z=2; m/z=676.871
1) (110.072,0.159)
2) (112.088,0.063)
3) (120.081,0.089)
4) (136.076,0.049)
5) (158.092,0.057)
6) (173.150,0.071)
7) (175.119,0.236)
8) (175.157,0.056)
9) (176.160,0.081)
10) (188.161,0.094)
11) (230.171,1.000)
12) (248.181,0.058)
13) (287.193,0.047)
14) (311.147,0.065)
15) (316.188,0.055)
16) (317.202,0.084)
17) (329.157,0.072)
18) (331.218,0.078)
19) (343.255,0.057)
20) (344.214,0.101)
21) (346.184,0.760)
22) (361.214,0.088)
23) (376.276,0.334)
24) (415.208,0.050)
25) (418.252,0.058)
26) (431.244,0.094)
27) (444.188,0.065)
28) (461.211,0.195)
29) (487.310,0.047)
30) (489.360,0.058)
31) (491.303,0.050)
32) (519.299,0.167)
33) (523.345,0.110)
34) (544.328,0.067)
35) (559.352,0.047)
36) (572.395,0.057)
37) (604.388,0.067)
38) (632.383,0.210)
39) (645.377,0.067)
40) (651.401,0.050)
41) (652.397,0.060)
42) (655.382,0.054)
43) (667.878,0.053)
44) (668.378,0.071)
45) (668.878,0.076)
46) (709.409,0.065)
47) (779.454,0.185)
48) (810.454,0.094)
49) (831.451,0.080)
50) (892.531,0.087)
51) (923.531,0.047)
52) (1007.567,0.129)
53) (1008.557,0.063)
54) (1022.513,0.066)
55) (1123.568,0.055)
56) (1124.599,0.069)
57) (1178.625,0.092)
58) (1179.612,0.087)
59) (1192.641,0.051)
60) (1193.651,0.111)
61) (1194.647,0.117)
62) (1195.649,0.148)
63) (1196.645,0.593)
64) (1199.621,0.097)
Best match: [TMT6plex]-TSTIFLN[Deamidated]GNR 0.99
Modifications: a TMT 6/10/11-plex tag on the N-terminus and deamidation on N7; Formula: C56[13C]4H98N15[15N]O19; Calculated mass: 1351.7299 Da; Cleavages seen: 8 of 9; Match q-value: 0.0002; Protein match: Tenascin-X (TNXB, P22105); Order taken from the database: G8-N9
Fragment matches: tag ion at 230.171 | y(3) at 346.184 | y(1) at 175.119 | b(4) at 632.383 | y(4) at 461.211 | b(5) at 779.454 | b(3) at 519.299 | b(7) at 1007.567 | b(9) at 1178.625 | F immonium at 120.081 | b(6) at 892.531 | b(1) at 331.218 | y(3)-NH3 at 329.157 | a(4) at 604.388 | y(4)-NH3 at 444.188 | R-NH3 immonium at 112.088 | b(2) at 418.252 | y(1)-NH3 at 158.092 | a(3) at 491.303

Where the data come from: This one is from Homo sapiens. Recorded for this sample: run type: fraction series; material: synovial tissue; mixed groups: rheumatoid arthritis pools and osteoarthritis pools; extract: high pH reversed-phase peptide fraction. The proteins had been digested by trypsin. Mass spectrometer Q Exactive, fragmentation HCD.